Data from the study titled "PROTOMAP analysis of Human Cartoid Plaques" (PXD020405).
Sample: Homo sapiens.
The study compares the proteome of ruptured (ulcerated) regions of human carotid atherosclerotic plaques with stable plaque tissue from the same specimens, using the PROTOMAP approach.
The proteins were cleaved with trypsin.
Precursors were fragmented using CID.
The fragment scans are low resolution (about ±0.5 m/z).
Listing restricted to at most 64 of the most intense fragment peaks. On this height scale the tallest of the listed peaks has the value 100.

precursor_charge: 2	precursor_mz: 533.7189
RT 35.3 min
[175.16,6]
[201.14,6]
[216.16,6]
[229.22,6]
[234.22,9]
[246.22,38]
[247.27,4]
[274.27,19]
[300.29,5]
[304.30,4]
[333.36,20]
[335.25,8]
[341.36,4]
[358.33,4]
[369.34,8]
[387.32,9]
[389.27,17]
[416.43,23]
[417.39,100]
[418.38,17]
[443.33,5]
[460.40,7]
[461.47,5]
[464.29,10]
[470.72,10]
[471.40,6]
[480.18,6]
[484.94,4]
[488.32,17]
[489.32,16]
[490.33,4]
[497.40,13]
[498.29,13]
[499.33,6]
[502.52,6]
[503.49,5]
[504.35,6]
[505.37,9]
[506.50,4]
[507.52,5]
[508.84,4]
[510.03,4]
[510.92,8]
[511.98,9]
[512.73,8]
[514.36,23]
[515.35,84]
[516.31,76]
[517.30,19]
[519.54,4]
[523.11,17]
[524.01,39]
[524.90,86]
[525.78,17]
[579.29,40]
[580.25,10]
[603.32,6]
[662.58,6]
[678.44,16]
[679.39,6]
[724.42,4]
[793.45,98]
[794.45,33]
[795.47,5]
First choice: C[Carbamidomethyl]IDVDEC[Carbamidomethyl]R - tentative; C[Carbamidomethyl]LDVDEC[Carbamidomethyl]R - tentative
Precursor neutral mass: 1065.423 Da
Explained peaks (best match): 793.45 (y(6)), 524.90 (p-H2O 2+), 579.29 (y(4)), 246.22 (a(2)), 794.45 (y(6) isotope), 274.27 (b(2)), 389.27 (b(3)), 488.32 (b(4)), 678.44 (y(5)), 464.29 (y(3)), 580.25 (y(4) isotope), 335.25 (y(2)), 175.16 (y(1)), 603.32 (b(5)), 679.39 (y(5) isotope)